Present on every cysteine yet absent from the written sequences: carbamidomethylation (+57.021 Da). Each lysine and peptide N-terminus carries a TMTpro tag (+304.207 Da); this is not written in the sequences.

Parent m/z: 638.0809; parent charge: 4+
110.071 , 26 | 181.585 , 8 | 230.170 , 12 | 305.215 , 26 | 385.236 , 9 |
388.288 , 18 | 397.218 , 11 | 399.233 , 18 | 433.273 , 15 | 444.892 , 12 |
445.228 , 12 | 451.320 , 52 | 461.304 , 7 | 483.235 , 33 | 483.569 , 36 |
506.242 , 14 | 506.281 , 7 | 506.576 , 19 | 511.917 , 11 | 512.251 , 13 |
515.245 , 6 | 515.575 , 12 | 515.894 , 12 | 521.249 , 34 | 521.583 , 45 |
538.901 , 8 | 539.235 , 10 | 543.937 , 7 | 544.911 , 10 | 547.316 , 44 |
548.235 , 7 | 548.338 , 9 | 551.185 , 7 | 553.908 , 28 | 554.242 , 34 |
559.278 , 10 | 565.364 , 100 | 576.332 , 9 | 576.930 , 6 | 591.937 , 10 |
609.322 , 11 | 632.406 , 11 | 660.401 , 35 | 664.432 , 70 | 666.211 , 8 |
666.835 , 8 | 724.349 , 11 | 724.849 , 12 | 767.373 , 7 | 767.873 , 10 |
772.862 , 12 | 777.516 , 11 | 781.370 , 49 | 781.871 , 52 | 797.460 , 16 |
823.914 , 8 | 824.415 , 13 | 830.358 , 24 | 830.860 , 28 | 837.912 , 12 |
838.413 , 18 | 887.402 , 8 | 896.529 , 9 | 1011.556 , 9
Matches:
* QNIHVDS(ph)HDDNLIVNK | 0.99
PTMs: phosphorylation on S7; Molecular formula: C94[13C]14H176N27[15N]4O37P; Precursor error: +0.5 ppm; Intensity explained: 62%; Bonds covered: 12 of 15; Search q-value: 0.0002; Residues the ladder does not order: S7-D10
Ion assignments: 451.320 [y1], 565.364 [y2], 664.432 [y3], 777.516 [y4], 433.273 [b1], 547.316 [b2], 660.401 [b3], 797.460 [b4], 399.233 [b4²⁺], 896.529 [b5], 1011.556 [b6], 506.281 [b6²⁺], 515.894 [b10³⁺], 830.358 [b11²⁺], 553.908 [b11³⁺], 548.338 [y2-NH3], 609.322 [b8-H3PO4²⁺], 666.835 [b9-H3PO4²⁺], 724.349 [b10-H3PO4²⁺], 781.370 [b11-H3PO4²⁺], 837.912 [b12-H3PO4²⁺], 632.406 [a3], 110.071 [immonium H], 305.215 [cleaved tag], 554.242 [b11³⁺ 13C], 724.849 [b10-H3PO4²⁺ 13C], 781.871 [b11-H3PO4²⁺ 13C], 830.860 [b11²⁺ 13C], 838.413 [b12-H3PO4²⁺ 13C]

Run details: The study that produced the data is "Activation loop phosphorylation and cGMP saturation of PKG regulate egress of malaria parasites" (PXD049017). The sample is from Plasmodium falciparum 3D7. Experimental condition: strain: 3D7; material: schizonts; treatment: compound 2 for 2 h then washout for 15 min; extract: phosphopeptides (SMOAC TiO2 and Fe-NTA), high pH reversed-phase fraction; tmt mix: PKG-GFP control, pkg T695A and pkg T695E lines (rapamycin treated), 3 biological x 2 technical replicates; fraction: 4. Protease used: trypsin. Peptides were fragmented with HCD and the spectra were recorded on Orbitrap Eclipse.